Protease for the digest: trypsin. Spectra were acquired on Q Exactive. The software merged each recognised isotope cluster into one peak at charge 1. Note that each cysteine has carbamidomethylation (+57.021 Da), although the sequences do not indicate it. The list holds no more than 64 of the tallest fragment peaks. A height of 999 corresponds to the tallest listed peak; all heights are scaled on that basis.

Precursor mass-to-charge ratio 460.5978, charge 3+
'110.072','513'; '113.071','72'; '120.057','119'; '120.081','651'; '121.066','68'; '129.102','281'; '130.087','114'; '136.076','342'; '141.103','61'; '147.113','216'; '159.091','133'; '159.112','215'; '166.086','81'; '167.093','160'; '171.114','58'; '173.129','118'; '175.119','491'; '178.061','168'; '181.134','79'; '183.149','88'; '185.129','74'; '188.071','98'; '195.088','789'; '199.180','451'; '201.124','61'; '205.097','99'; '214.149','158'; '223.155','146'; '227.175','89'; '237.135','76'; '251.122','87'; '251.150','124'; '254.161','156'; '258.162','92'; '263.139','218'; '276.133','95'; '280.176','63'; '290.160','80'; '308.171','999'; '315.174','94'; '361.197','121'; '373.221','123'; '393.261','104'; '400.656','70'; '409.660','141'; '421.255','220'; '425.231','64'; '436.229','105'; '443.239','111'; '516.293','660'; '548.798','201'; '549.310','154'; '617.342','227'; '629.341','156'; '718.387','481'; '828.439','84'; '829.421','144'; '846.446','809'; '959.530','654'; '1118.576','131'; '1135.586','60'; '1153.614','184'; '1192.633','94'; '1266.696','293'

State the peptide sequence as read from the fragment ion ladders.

Since the precursor at m/z 460.5978 has charge 3+, its neutral mass is 1378.772 Da.

y series, C-terminal residue first, counted from water plus a proton (19.018):
y1 166.086: +147.068 = F
y2 263.139: +97.053 = P
y4 516.293: +253.154 = a gap that could be P + R
y5 617.342: +101.049 = T
y6 718.387: +101.045 = T
y7 846.446: +128.059 = Q
y8 959.530: +113.084 = L/I
y10 1153.614: +194.084 = a gap that could be G + H
y11 1266.696: +113.082 = L/I
The last y ion falls 113.08 short of MH+, which corresponds to L/I

b ions in order from the N-terminus, measured from a proton (1.007):
b2 227.175: +226.168 = maybe L/I + L/I
b4 421.255: +194.080 = a gap that could be G + H

So far the sequence reads LL[194.080]LQTT[253.154]PF, with masses in place of the unread parts. I and L are not distinguished.

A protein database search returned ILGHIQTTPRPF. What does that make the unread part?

- GH: calculated 194.080, observed 194.080
- PR: calculated 253.154, observed 253.154
The whole peptide comes to 1378.772 Da, against 1378.772 measured.

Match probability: 99%
Ion assignments: internal-LGH (308.171), y_7 (846.446), internal-GH (195.088), y_4 (516.293), y_8 (959.530), imm(F) (120.081), imm(H) (110.072), y_6 (718.387), a_2 (199.180), y_11 (1266.696), y_5 (617.342), b_4 (421.255), y_2 (263.139), y_9^2 (548.798), y_10 (1153.614), internal-GH-CO (167.093), internal-PR (254.161), internal-HI-CO (223.155), y_7-NH3 (829.421), internal-HI (251.150), b_7-H2O^2 (373.221), internal-GHIQ (436.229), a_4 (393.261), b_2 (227.175), y_7-H2O (828.439), y_1 (166.086), internal-LG (171.114)